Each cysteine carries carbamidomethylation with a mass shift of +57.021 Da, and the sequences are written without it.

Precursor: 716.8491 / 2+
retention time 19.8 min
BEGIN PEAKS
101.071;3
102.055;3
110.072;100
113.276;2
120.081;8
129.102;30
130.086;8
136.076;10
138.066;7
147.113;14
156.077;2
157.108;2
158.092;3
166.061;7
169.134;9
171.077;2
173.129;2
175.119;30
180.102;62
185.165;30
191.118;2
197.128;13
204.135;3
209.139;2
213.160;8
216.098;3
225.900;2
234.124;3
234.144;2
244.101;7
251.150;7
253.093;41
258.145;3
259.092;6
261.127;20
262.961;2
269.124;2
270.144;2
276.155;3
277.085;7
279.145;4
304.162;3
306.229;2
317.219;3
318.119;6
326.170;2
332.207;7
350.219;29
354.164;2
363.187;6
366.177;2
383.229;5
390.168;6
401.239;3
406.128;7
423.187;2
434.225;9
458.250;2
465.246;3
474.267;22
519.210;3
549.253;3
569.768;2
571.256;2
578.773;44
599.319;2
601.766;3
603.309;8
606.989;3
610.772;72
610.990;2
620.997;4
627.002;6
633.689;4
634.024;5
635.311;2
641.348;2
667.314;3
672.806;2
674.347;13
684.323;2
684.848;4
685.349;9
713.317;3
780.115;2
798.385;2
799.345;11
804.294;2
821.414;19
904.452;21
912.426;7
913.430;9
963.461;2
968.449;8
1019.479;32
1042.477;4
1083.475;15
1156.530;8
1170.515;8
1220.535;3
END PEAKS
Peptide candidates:
1) VIHDM[+15.9949]FAEGIER - near certain
Share of listed intensity explained: 58%
Bond coverage: 10 of 11
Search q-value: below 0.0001
Organism: Aliivibrio salmonicida
Order not fixed by the main ion series: G9-I10
Fragment matches:
ion	m/z
imm. E	102.055
imm. H	110.072
imm. F	120.081
y1-H2O	157.108
y1-NH3	158.092
y1	175.119
a2	185.165
b2	213.160
internal-IH	251.150
internal-HD	253.093
y2	304.162
b3-H2O	332.207
b3	350.219
internal-IHD	366.177
b4	465.246
y4	474.267
y10-CH4SO 2+	578.773
y10-H2O 2+	601.766
y5	603.309
y10 2+	610.772
y11-CH4SO 2+	635.311
y11 2+	667.314
y6	674.347
precursor-CH4SO 2+	684.848
y7	821.414
y8-CH4SO	904.452
y8	968.449
y9-CH4SO	1019.479
y9	1083.475
y10-CH4SO	1156.530
y10	1220.535
Another precursor seems to contribute: LM[+15.9949]EEISYDASEK, 2+, precursor 715.82. Ions: y1 147.113, b2 261.127, y2 276.155, y3 363.187, b3 390.168, y4 434.225, b4 519.210, y5 549.253, y7 799.345, y8 912.426, y10 1170.515

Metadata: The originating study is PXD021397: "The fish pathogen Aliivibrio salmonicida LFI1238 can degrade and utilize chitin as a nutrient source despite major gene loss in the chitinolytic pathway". Source species: Aliivibrio salmonicida LFI1238. Conditions of this sample: strain: LFI1238; medium: minimal medium with 1% beta-chitin as sole carbon source; time: mid-exponential phase. The digesting enzyme was trypsin. The measurements used Q Exactive as the mass spectrometer and HCD for fragmentation.